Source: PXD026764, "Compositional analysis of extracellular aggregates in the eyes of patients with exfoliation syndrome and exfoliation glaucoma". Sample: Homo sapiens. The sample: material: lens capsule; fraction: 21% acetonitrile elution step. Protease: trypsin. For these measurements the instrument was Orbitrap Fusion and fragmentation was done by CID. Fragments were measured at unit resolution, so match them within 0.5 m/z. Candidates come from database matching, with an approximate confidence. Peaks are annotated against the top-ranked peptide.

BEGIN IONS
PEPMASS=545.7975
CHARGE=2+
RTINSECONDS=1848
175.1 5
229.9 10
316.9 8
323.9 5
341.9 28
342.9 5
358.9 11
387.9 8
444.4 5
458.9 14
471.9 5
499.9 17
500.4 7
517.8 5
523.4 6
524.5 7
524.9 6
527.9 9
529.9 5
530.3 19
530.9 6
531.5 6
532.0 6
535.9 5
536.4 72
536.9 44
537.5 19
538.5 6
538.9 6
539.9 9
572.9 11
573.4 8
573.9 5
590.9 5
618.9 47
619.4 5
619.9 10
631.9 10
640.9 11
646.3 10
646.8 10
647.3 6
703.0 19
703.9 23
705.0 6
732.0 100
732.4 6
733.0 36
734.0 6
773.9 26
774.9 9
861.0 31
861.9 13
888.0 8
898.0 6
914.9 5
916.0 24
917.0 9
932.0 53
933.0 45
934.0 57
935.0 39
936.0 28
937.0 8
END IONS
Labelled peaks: 358.9 is y3, 471.9 is y4, 631.9 is y5, 703.0 is y6, 773.9 is y7, 316.9 is b1, 387.9 is b2, 458.9 is b3, 618.9 is b4, 732.0 is b5, 916.0 is b7, 341.9 is y3-NH3, 898.0 is b7-H2O, 590.9 is a4, 536.4 is precursor-H2O^2, 774.9 is y7+i, 917.0 is b7+i
Candidate sequences:
1) (tmt)-SAAC(cam)LPSR: 95%
Modifications: a TMT 6/10/11-plex tag on the N-terminus and carbamidomethylation on C4
Molecular formula: C42[13C]4H80N13[15N]O14S
Precursor error: +0.1 ppm
Intensity explained: 38%
Bonds covered: 6 of 7
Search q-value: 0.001
Protein: Laminin subunit alpha-5 (LAMA5, O15230)
Location: 1217-1224